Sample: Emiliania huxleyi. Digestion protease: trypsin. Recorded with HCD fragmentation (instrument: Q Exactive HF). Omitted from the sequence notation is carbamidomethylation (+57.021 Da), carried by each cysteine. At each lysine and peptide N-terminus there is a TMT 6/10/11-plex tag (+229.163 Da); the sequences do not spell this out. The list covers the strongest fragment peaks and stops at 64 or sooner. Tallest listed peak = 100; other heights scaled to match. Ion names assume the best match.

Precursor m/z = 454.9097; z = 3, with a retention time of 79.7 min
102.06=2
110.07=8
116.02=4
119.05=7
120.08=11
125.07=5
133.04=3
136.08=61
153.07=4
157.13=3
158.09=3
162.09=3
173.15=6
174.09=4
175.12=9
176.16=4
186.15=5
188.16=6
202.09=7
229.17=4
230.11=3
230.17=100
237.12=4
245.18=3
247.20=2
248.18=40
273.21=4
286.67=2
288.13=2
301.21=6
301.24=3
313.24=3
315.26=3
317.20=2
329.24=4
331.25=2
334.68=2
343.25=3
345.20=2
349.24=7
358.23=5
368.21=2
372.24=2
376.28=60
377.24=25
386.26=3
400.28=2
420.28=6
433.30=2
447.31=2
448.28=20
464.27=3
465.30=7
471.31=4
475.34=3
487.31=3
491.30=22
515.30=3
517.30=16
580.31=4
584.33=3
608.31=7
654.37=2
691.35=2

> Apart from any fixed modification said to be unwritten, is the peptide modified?
None to report.

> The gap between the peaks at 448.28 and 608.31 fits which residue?
Gap 160.03: cysteine (C) with carbamidomethylation, residue mass 160.03.

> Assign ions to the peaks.
y1 +K at 376.28 | y2 +D at 491.30 | y3 +Y at 654.37 | b1 +F at 377.24 | b2 +A at 448.28 | b3 +C at 608.31 | b4-H2O at 691.35 | a1 at 349.24 | a2 at 420.28 | a3 at 580.31 | immonium F at 120.08 | immonium C(cam) at 133.04 | immonium Y at 136.08 | whole tag at 230.17

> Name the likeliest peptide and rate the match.
FACTYDK
Confidence: near certain

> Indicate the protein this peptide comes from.
Pyruvate kinase (EHUX00137_LOCUS46389, A0A7S3X5L6), residues 126 to 132; the same sequence is also encoded elsewhere (other genes: 1).